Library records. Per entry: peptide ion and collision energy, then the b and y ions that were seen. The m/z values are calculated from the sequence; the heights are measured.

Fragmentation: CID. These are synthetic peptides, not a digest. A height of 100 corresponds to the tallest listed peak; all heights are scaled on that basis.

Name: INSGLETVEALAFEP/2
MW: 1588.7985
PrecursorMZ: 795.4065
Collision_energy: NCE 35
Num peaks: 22
245.113 6 y2
392.182 13 y3
463.219 46 y4
485.272 17 b5
576.303 13 y5
614.314 43 b6
647.340 55 y6
715.362 41 b7
776.383 88 y7
814.430 58 b8
875.451 19 y8
943.473 36 b9
976.499 17 y9
1014.510 20 b10
1105.541 2 y10
1127.594 100 b11
1198.631 40 b12
1275.647 8 y12
1345.700 60 b13
1362.679 3 y13
1474.742 87 b14
1476.722 55 y14

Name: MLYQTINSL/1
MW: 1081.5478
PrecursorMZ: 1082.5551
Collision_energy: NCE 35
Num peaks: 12
333.177 2 y3
408.195 6 b3
446.261 4 y4
536.254 13 b4
547.309 15 y5
637.301 30 b5
675.367 16 y6
750.385 79 b6
838.430 31 y7
864.428 41 b7
951.460 100 b8
951.515 100 y8

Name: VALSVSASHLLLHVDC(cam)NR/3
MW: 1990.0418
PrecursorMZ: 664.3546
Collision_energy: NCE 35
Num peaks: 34
225.100 1 y3 2+
284.197 3 b3
289.162 1 y2
332.148 1 y5 2+
371.229 4 b4
400.677 7 y6 2+
449.193 9 y3
457.219 4 y7 2+
470.297 6 b5
483.274 2 b10 2+
557.329 2 b6
564.219 12 y4
570.303 20 y9 2+
596.358 5 b12 2+
628.366 6 b7
638.833 12 y10 2+
682.349 14 y11 2+
714.422 3 b14 2+
717.867 10 y12 2+
761.383 100 y13 2+
800.347 9 y6
810.917 38 y14 2+
851.951 4 b16 2+
852.457 2 b9
854.433 72 y15 2+
910.975 55 y16 2+
913.431 7 y7
946.494 7 y17 2+
965.541 4 b10
1026.515 1 y8
1078.625 3 b11
1139.599 1 y9
1191.710 4 b12
1328.769 1 b13

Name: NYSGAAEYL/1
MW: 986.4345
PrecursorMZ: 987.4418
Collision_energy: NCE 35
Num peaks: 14
278.114 1 b2
295.165 1 y2
365.146 1 b3
422.167 1 b4
424.208 2 y3
493.204 9 b5
495.245 4 y4
564.241 13 b6
566.282 2 y5
623.304 9 y6
693.284 54 b7
710.336 27 y7
856.347 100 b8
873.399 6 y8